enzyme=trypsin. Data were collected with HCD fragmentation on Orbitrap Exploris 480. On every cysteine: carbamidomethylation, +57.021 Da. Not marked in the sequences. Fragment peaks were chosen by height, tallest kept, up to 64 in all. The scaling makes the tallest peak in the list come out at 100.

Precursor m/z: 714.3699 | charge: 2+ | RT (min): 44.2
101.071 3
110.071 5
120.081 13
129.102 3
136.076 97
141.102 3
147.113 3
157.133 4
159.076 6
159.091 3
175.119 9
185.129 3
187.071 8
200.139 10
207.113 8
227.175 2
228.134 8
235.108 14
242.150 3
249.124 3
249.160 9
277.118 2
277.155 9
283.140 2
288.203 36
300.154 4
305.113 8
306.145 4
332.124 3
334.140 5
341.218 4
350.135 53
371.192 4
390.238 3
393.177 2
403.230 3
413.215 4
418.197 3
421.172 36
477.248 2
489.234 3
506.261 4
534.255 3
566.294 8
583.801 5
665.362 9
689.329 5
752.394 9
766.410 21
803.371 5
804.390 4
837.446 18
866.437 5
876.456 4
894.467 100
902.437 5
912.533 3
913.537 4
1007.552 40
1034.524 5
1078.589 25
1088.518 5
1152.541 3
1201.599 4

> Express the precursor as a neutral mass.
Using (m/z − 1.00728) × 2, the mass is 1426.725 Da.

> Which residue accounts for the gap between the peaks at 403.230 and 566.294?
Taking the difference yields 163.064, in agreement with tyrosine (Y), residue mass 163.063.

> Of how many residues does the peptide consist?
It has 13 residues.

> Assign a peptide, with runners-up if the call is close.
DAYALGATVYDLR (prob. 90%)

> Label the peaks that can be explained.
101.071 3 unknown
110.071 5 unknown
120.081 13 unknown
129.102 3 unknown
136.076 97 imm(Y)
141.102 3 unknown
147.113 3 unknown
157.133 4 AL-28 internal
159.076 6 a2
159.091 3 unknown
175.119 9 y1
185.129 3 AL internal
187.071 8 b2
200.139 10 unknown
207.113 8 AY-28 internal
227.175 2 unknown
228.134 8 unknown
235.108 14 AY internal
242.150 3 ALG internal
249.124 3 unknown
249.160 9 unknown
277.118 2 unknown
277.155 9 unknown
283.140 2 unknown
288.203 36 y2
300.154 4 unknown
305.113 8 unknown
306.145 4 AYA internal
332.124 3 b3-18
334.140 5 unknown
341.218 4 unknown
350.135 53 b3
371.192 4 unknown
390.238 3 unknown
393.177 2 a4
403.230 3 y3
413.215 4 unknown
418.197 3 unknown
421.172 36 b4
477.248 2 unknown
489.234 3 unknown
506.261 4 a5
534.255 3 b5
566.294 8 y4
583.801 5 unknown
665.362 9 y5
689.329 5 unknown
752.394 9 unknown
766.410 21 y6
803.371 5 unknown
804.390 4 unknown
837.446 18 y7
866.437 5 unknown
876.456 4 y8-18
894.467 100 y8
902.437 5 unknown
912.533 3 unknown
913.537 4 unknown
1007.552 40 y9
1034.524 5 unknown
1078.589 25 y10
1088.518 5 unknown
1152.541 3 unknown
1201.599 4 unknown

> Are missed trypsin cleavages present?
Count: 0.

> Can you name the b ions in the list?
b2, b3, b4 and b5.

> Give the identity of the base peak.
Peak at m/z 894.467, assigned y8: the last 8 residues (GATVYDLR), charge 1+.

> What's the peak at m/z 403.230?
The peak at m/z 403.230 is the ion y3, which here means the last 3 residues (DLR), charge 1+.